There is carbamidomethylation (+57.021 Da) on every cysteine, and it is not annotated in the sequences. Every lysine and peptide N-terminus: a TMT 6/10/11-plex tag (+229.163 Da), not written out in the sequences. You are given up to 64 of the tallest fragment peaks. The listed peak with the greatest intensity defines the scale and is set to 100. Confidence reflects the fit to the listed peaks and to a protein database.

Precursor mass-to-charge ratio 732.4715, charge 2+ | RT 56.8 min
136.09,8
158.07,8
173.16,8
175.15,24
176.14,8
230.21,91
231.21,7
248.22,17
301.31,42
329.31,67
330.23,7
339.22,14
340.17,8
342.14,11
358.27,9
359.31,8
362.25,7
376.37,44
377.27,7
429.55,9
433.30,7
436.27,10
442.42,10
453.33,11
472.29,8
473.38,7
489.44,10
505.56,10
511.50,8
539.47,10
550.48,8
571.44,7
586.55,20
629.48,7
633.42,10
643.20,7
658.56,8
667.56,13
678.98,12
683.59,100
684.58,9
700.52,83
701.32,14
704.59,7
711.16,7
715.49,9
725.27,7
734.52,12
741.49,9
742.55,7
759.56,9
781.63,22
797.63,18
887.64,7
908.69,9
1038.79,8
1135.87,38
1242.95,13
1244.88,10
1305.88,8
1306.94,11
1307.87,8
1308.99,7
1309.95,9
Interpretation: VPLQNPPIK (confidence 99%)
Modified residues: only the fixed ones
Explained intensity: 42%
Source protein: Dedicator of cytokinesis protein 8 (DOCK8, Q8NF50)
Residues: 705-713
Observed mass: 1462.928 Da
Explained peaks: 301.31 (a1+) | 329.31 (b1+) | 376.37 (y1+) | 377.27 (y1+ M+1) | 489.44 (y2+) | 511.50 (a3+) | 539.47 (b3+) | 586.55 (y3+) | 667.56 (b4+) | 683.59 (y4+) | 684.58 (y4+ M+1) | 781.63 (b5+) | 797.63 (y5+) | 908.69 (y6-NH3+) | 1038.79 (y7+) | 1135.87 (y8+)

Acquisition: The origin of the sample is Homo sapiens. Digest: trypsin. These are HCD spectra acquired on Orbitrap Fusion. Expect fragment mass errors of up to 0.5 m/z.